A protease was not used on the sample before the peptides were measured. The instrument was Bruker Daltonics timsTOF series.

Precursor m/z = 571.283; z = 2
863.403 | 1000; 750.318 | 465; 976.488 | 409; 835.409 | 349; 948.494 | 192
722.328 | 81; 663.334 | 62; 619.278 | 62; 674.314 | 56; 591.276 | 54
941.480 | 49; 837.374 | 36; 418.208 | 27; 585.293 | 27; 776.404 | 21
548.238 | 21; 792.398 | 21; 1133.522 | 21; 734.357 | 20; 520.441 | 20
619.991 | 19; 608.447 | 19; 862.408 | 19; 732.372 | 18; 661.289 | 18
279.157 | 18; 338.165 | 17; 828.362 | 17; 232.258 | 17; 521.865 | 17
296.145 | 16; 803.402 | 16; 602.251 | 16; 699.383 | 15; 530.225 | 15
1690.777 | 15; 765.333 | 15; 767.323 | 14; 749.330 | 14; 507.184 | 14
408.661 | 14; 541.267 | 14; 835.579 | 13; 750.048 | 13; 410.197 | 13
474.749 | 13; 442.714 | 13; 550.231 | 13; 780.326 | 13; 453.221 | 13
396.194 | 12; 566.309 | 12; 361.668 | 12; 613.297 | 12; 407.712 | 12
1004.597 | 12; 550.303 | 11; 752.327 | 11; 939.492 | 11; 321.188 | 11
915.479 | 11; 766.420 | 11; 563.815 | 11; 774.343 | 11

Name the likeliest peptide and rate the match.
AEDRFMLLF (firm, 99%)

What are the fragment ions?
548.238 → int. EDRF
591.276 → a5
602.251 → b5-NH3
619.278 → b5
722.328 → a6
750.318 → b6
835.409 → a7
863.403 → b7
941.480 → y7
948.494 → a8
976.488 → b8

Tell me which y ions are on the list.
y7.

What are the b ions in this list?
b5, b6, b7 and b8.

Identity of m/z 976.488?
For m/z 976.488, the assignment is b8: the first 8 residues (AEDRFMLL), charge 1+.

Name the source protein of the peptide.
Formin-like protein 3 (FMNL3, Q8IVF7), residues 709 to 717.